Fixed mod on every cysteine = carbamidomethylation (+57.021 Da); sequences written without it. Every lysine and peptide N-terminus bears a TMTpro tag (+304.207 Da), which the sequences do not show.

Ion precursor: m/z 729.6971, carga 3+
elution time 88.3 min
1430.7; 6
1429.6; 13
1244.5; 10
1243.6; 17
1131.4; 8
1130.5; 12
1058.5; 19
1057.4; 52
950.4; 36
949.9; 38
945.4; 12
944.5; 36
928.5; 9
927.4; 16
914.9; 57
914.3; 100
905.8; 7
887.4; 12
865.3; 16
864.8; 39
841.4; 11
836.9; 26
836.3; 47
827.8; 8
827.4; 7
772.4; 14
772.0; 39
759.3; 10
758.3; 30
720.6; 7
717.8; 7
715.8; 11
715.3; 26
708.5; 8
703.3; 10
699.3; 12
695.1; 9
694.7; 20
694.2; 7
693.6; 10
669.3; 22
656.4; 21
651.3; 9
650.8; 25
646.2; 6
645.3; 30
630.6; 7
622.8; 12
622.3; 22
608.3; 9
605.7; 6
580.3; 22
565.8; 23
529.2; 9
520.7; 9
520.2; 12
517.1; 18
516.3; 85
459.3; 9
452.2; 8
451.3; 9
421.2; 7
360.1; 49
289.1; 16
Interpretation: FQFGGSEWGELEGVANR (prob. 0.99)
Chemical formula: C92[13C]7H144N24[15N]2O30 | Precursor error: -1.0 ppm | Cleavages seen: 12 of 16 | From protein: Glycine--tRNA ligase (glyQS, A0ABY3WQY6) | Species: Streptomyces formicae | Observed mass: 2186.069 Da | Order taken from the database: F1-Q2, F3-G5, N16-R17
Fragment assignments: y2 289.1; y3 360.1; y4 459.3; y5 516.3; y6 645.3; y7 758.3; y8 887.4; y9 944.5; y10 1130.5; y10^2 565.8; y11^2 630.6; b2 580.3; b5 841.4; b5^2 421.2; b7 1057.4; b7^2 529.2; b8 1243.6; b8^2 622.3; b9^2 650.8; b10 1429.6; b10^2 715.3; b11^2 772.0; b12^2 836.3; b13^2 864.8; b14^2 914.3; b15^2 949.9; y9-NH3 927.4; b12-H2O^2 827.4; a3 699.3; y5+i 517.1; y6+i 646.2; y7+i 759.3; y9+i 945.4; b7+i 1058.5; y10+i 1131.4; b8+i 1244.5; b10+i 1430.7

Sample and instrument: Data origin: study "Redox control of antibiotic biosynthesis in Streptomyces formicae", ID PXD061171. The biological material was derived from Streptomyces formicae. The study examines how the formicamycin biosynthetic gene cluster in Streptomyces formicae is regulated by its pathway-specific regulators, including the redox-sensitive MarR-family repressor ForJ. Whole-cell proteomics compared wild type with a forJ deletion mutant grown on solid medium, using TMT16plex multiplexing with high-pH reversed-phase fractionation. Sample details: material: whole-cell biomass; medium: SFM agar; time: 5 days growth. Peptides were generated by digestion with trypsin. Spectra from Orbitrap Eclipse, fragmentation method CID. Fragment masses are of low resolution, good to about 0.5 m/z.